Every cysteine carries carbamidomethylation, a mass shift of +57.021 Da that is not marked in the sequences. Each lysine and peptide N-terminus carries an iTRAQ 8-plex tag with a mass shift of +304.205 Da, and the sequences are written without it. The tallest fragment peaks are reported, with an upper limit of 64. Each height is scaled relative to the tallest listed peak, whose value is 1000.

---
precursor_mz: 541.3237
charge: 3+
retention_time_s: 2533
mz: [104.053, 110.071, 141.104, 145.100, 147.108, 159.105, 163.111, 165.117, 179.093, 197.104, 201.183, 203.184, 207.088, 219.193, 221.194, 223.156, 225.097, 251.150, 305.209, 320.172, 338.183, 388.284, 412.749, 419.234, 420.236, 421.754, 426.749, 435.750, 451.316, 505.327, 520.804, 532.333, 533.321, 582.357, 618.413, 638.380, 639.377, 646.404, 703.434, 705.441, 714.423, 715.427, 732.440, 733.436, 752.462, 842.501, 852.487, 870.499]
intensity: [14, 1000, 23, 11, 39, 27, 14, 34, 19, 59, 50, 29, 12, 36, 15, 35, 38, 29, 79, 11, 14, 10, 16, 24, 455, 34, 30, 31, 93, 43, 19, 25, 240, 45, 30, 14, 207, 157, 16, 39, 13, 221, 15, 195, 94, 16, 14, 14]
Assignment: DILSHLGMK [99%]
Modifications: only the fixed ones
Theoretical neutral mass: 1620.9483 Da
Mass error: +0.6 ppm
Intensity explained: 87%
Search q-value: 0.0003
Peaks accounted for:
104.053,Imm-M
110.071,Imm-H
197.104,int(SH-CO)
207.088,int(SH-H2O)
223.156,int(HL-CO)
225.097,int(SH)
251.150,int(HL)
305.209,cleaved tag
320.172,int(LSH-H2O)
338.183,int(LSH)
420.236,b1
426.749,b5-H2O 2+
435.750,b5 2+
451.316,y1
505.327,a2
520.804,b7 2+
533.321,b2
582.357,y2
618.413,a3
639.377,y3
646.404,b3
705.441,a4
715.427,b4-H2O
733.436,b4
752.462,y4
842.501,a5
852.487,b5-H2O
870.499,b5

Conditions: The material is from Capra hircus. The sample: strain: Anhui white goat; material: ovary; itraq mix: prepubertal and pubertal ovaries. Peptides were produced with trypsin as the protease. Instrument: Q Exactive HF.